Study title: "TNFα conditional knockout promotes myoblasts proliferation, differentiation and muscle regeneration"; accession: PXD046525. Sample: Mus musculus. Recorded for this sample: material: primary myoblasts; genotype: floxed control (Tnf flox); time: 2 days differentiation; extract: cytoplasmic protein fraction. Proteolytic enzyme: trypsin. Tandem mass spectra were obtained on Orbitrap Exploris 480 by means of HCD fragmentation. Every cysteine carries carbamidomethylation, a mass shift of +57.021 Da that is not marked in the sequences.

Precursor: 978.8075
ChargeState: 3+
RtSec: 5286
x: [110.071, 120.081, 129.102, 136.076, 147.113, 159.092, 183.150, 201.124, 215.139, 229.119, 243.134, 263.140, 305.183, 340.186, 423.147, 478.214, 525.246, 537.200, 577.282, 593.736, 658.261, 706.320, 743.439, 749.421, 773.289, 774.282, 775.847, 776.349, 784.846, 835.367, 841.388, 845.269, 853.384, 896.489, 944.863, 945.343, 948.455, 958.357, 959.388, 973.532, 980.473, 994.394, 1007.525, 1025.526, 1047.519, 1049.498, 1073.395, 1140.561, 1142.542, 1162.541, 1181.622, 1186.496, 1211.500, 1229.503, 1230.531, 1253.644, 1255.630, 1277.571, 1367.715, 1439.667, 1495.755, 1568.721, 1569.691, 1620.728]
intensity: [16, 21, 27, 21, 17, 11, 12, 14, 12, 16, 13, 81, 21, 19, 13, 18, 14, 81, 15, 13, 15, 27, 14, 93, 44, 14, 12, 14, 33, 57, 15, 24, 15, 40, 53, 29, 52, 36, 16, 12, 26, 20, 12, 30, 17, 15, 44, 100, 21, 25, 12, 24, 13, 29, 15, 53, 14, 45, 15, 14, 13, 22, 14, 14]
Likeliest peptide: MKESETFSDSSPIEIIDEFPTFVSAK [0.90]
Mass error: +3.9 ppm | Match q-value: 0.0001 | Source protein: Reticulon-4 (Rtn4, Q99P72)
Peak annotations:
* 120.081 = imm F
* 129.102 = y1-H2O
* 147.113 = y1
* 201.124 = y2-NH3
* 305.183 = y3
* 340.186 = int. PIE
* 749.421 = y7
* 775.847 = b14-H2O 2+
* 776.349 = b14-H2O 2+ isotope
* 784.846 = b14 2+
* 835.367 = b7-H2O
* 841.388 = b15 2+
* 853.384 = b7
* 896.489 = y8
* 1007.525 = y9-H2O
* 1025.526 = y9
* 1140.561 = y10
* 1211.500 = b11-H2O
* 1229.503 = b11
* 1253.644 = y11